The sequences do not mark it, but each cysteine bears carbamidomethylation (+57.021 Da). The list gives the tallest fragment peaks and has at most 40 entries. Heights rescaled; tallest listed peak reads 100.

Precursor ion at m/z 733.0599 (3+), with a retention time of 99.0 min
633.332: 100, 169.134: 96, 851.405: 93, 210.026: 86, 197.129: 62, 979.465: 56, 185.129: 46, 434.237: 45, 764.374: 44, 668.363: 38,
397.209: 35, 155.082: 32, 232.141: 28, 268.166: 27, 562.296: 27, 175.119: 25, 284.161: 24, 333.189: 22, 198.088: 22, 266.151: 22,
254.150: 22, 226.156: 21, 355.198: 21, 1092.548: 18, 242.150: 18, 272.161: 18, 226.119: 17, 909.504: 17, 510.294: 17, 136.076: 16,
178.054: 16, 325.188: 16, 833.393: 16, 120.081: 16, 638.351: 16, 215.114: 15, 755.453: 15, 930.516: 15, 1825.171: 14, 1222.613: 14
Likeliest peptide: LASPVAELAGPVIQSMAQTTGR
Certainty: confident
Mods: none | Monoisotopic mass: 2196.1573 Da | Error: +0.3 ppm | Backbone bonds with an ion: 14 of 21 | Neutral mass: 2196.158 Da | Specificity: one end was not made by the enzyme | Stretches of unproven order: L1-A2, P4-E7, L8-G10, P11-V12
Fragment annotation:
y1: 175.119
y2: 232.141
y3: 333.189
y4: 434.237
y5: 562.296
y6: 633.332
y7: 764.374
y8: 851.405
y9: 979.465
y10: 1092.548
b2: 185.129
b3: 272.161
b7: 668.363
b10: 909.504
y2-17: 215.114
y8-18: 833.393
b3-18: 254.150
internal GP: 155.082
internal PV-28: 169.134
internal PV: 197.129
internal AGP: 226.119
internal IQ: 242.150
internal SPV-18: 266.151
internal PVA: 268.166
internal SPV: 284.161
internal AGPV: 325.188
internal ASPV: 355.198
internal PVAE: 397.209
internal PVAEL: 510.294

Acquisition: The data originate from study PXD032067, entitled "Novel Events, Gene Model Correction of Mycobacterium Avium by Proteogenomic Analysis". Sample origin: Mycobacterium avium 104. Conditions of this sample: strain: 104 (cyan fluorescent protein plasmid); material: cells (cell pellet lysate); medium: 7H9 with albumin dextrose catalase, glycerol, Tween80, kanamycin; time: mid-log phase. Proteins were cut into peptides with trypsin. The measurements were made on Orbitrap Fusion.